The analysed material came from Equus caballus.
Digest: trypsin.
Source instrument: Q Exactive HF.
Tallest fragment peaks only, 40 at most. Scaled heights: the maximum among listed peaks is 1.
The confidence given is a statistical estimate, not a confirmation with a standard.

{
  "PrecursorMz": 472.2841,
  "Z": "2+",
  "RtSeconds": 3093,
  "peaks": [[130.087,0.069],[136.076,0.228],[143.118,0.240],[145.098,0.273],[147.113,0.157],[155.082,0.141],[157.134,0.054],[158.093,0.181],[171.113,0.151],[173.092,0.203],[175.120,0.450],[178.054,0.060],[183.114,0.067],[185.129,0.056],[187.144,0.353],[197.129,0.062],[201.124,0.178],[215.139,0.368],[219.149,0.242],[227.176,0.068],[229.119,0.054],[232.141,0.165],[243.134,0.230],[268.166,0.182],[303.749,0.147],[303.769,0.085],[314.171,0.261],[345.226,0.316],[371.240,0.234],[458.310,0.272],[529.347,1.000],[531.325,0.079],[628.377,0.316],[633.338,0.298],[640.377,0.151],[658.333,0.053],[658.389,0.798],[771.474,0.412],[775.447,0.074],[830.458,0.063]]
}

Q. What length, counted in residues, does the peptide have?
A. 9 residues long.

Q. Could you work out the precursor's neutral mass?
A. 942.554 Da, found by subtracting 1.00728 from the m/z and multiplying the difference by 2.

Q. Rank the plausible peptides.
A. ATLEALLGR (prob. 99%)

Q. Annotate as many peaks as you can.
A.
529.347	y5
658.389	y6
175.120	y1
771.474	y7
215.139	int(TL)
187.144	int(TL-CO)
345.226	y3
145.098	a2
458.310	y4
314.171	int(LEA)
143.118	int(LG-CO)
243.134	int(LE)
173.092	b2
268.166	b3-H2O
158.093	y1-NH3
232.141	y2
171.113	int(LG)
640.377	y6-H2O
155.082	b2-H2O
227.176	int(LL)
197.129	int(TL-H2O)
185.129	int(AL)
157.134	int(AL-CO)

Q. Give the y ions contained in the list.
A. y1, y2, y3, y4, y5, y6 and y7.

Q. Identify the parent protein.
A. Synemin (SYNM, A0A9L0S1K2), residues 128 to 136.

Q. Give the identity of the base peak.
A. m/z 529.347 is y5: the last 5 residues (ALLGR), charge 1+.